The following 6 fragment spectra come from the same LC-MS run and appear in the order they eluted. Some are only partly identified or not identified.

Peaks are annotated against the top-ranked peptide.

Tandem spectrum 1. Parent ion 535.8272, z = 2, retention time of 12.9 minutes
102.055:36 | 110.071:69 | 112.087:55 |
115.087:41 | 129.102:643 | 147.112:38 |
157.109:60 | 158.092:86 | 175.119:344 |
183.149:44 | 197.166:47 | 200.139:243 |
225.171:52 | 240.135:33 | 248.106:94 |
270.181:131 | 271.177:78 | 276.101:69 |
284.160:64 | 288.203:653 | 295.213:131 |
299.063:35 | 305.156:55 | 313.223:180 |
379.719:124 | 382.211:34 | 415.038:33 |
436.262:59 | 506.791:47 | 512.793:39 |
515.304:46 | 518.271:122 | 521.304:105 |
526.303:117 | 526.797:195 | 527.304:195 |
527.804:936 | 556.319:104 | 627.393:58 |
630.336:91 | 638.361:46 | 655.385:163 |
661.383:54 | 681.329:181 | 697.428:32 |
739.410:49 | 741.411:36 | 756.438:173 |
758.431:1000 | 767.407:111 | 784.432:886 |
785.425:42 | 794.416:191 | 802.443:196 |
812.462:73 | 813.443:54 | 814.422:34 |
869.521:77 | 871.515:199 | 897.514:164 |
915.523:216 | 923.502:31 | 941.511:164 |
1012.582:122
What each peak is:
112.09 → Imm-R-NH3
129.10 → y1-H2O
147.11 → y1
200.14 → b2
284.16 → y3-NH3
295.21 → b3-H2O
313.22 → b3
379.72 → y7 2+
436.26 → y8 2+
661.38 → y6
741.41 → y7-NH3
758.43 → y7
871.52 → y8
Match: AKLPGFRPGK
ID confidence: strong, 90%
Theoretical neutral mass: 1069.6396 Da
Mass error: +0.2 ppm
From protein: Trigger factor (tig, B2UQZ3)

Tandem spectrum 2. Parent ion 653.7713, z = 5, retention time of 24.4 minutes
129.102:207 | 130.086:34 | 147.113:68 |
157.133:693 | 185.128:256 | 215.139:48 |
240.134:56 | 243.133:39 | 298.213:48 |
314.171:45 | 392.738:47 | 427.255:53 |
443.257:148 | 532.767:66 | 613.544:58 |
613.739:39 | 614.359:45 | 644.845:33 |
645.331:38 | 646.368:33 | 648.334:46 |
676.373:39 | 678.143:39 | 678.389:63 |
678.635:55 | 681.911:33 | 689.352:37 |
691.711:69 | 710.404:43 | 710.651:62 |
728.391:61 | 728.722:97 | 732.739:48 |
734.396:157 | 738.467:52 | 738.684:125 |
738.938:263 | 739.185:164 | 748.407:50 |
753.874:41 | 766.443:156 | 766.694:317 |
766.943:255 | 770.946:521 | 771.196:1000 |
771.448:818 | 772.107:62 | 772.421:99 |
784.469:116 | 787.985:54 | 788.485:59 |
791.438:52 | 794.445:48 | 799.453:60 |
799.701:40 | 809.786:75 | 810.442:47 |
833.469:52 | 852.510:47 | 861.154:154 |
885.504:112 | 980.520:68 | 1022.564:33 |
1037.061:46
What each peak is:
129.10 → y1-H2O
130.09 → y1-NH3
147.11 → y1
157.13 → a2
185.13 → b2
314.17 → b3
427.26 → b4
443.26 → y8 2+
614.36 → y16 3+
681.91 → y12 2+
748.41 → y20 3+
787.99 → y14 2+
788.49 → y14 2+ iso1
852.51 → y15 2+
861.15 → y23 3+
885.50 → y8
1022.56 → y9
Match: AIELEKPIKSEGEHEVIIKVHPQVEATLK
ID confidence: strong, 90%
Theoretical neutral mass: 3263.8129 Da
Mass error: +2.2 ppm
From protein: Large ribosomal subunit protein bL9 (rplI, B2URE5)

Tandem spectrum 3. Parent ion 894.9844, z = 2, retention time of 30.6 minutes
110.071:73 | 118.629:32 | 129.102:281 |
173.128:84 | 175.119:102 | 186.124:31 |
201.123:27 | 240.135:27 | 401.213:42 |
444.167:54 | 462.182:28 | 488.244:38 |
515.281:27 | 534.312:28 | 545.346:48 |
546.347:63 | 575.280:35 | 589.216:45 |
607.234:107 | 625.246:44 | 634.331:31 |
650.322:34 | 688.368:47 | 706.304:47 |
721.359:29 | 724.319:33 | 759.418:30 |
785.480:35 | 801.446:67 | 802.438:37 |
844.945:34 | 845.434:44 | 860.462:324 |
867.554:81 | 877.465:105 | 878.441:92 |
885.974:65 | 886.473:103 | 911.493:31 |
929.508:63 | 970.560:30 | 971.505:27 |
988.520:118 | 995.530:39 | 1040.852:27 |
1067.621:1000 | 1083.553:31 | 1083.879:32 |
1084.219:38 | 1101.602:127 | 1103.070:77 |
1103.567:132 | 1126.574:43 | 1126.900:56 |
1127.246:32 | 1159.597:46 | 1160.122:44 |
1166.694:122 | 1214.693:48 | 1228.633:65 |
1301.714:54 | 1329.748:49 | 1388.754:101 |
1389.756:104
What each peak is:
175.12 → y1
401.21 → b5
488.24 → b6
575.28 → b7
650.32 → y5
688.37 → b8
801.45 → b9
860.46 → y7
885.97 → prec-H2O 2+
886.47 → prec-NH3 2+
911.49 → b10-H2O
929.51 → b10
971.51 → y8-NH3
988.52 → y8
1101.60 → y9
1214.69 → y10
1301.71 → y11
1388.75 → y12
1389.76 → y12 iso1
Match: TGGGKSSLLQPLFEQAR
ID confidence: very strong, 99%
Theoretical neutral mass: 1787.9530 Da
Mass error: +0.7 ppm
From protein: Sel1 domain protein repeat-containing protein (Amuc_2163, B2UPU2)
Likely interfering peptide: SSDATYVPGGAPSIVTLR [z=2] - b5 462.18, b6 625.25, b7 724.32, y10 970.56, y11 1067.62, y12 1166.69, y13 1329.75

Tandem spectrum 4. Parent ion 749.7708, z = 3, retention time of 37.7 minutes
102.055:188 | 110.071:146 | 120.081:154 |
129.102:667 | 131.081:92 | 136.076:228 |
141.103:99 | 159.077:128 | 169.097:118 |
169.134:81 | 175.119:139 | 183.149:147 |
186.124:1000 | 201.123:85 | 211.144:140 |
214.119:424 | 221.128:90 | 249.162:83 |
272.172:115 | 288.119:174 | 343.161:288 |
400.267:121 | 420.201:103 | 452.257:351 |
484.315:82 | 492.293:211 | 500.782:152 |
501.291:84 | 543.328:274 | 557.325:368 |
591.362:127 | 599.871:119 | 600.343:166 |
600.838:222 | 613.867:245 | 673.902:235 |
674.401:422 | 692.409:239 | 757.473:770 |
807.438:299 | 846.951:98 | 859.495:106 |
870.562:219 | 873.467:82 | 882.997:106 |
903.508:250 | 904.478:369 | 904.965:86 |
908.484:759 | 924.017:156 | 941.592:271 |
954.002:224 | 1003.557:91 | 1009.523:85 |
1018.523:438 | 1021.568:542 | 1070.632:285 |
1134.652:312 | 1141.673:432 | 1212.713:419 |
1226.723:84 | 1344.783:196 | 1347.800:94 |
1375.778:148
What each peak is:
102.06 → Imm-E
110.07 → Imm-H
120.08 → Imm-F
175.12 → y1
420.20 → int(PHGQ)
452.26 → b8 2+
484.32 → b4
492.29 → y4
500.78 → b9 2+
557.33 → b10 2+
591.36 → y5
613.87 → b11 2+
674.40 → y6-H2O
692.41 → y6
807.44 → y7
903.51 → b8
908.48 → y8
1003.56 → y18 2+
1021.57 → y9
1134.65 → y10
1226.72 → b11
1344.78 → y12
Match: KIELPHGQPLLLTDTVGFIR
ID confidence: very strong, 99%
Theoretical neutral mass: 2246.2787 Da
Mass error: +5.3 ppm
From protein: GTPase HflX (hflX, B2UPE7)
Likely interfering peptide: NVEVDTDTYAAEALPLFKPR [z=3] - b2 214.12, y2 272.17, b3 343.16, y3 400.27, y6 757.47, y7 870.56, y8 941.59, y9 1070.63, y10 1141.67, y11 1212.71, y12 1375.78

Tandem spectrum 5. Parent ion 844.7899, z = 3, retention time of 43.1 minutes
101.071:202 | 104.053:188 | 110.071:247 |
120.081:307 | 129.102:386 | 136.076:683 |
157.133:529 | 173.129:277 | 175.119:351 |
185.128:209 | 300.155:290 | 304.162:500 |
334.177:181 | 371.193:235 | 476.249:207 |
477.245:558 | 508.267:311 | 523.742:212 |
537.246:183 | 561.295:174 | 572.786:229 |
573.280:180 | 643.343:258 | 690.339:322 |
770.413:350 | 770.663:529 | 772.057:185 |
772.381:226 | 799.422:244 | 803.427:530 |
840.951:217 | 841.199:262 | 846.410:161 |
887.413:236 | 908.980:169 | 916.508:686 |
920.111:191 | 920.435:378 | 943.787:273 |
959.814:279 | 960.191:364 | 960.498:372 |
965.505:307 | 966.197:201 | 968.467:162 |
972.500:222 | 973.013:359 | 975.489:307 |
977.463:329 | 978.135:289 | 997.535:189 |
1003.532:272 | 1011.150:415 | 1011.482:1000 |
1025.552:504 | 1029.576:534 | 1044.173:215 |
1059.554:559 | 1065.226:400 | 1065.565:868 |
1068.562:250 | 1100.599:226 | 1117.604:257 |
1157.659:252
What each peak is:
101.07 → Imm-Q
104.05 → Imm-M
129.10 → y1-H2O
136.08 → Imm-Y
334.18 → b3
476.25 → b5
561.30 → y4
690.34 → y5
803.43 → y6
916.51 → y7
972.50 → y17 2+
1029.58 → y8
1157.66 → y9
Match: YGLAAIKNVGEGAMQILLEEREK
ID confidence: strong, 90%
Theoretical neutral mass: 2531.3418 Da
Mass error: +2.4 ppm
From protein: DNA polymerase III subunit alpha (Amuc_0374, B2UNA1)

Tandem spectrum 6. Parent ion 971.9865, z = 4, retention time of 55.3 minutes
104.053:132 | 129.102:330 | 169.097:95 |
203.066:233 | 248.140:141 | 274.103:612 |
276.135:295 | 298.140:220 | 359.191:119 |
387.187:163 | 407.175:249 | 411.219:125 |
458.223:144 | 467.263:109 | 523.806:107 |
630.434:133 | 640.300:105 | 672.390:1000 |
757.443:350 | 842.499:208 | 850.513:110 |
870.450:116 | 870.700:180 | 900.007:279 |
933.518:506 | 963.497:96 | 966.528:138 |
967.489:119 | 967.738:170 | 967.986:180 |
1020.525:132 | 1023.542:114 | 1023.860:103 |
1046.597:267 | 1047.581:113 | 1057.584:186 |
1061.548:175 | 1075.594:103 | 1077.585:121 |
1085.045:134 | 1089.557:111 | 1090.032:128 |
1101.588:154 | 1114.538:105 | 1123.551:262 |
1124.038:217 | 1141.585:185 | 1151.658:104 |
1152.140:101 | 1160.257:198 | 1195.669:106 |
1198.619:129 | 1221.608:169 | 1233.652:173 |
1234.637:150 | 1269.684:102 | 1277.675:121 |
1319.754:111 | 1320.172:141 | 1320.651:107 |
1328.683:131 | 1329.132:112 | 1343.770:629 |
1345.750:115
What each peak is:
104.05 → Imm-M
129.10 → y1-H2O
248.14 → a2
276.14 → b2
407.18 → b3
870.45 → y33 4+
870.70 → y33 4+ iso1
967.49 → prec-H2O 4+
967.74 → prec-NH3 4+
967.99 → prec-NH3 4+ iso1
1020.53 → y19 2+
1085.05 → y20 2+
1141.59 → y21 2+
1160.26 → y33 3+
1233.65 → y23 2+
Match: QFMPAELTAEETAAILETVMKETGASAKKDMGQVMK
ID confidence: weak, 60%

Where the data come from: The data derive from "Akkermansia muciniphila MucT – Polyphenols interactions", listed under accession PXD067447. Sampled organism(s): Akkermansia muciniphila ATCC BAA-835. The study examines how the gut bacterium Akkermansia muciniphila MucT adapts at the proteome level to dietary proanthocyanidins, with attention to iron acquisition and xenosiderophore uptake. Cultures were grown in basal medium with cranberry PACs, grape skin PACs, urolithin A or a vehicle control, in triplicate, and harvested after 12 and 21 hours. Conditions of this sample: strain: MucT (ATCC BAA-835); material: cells; medium: basal medium; treatment: vehicle control; time: 12 h. Proteins were cut into peptides with trypsin. Mass spectrometer Orbitrap Exploris 480, fragmentation HCD.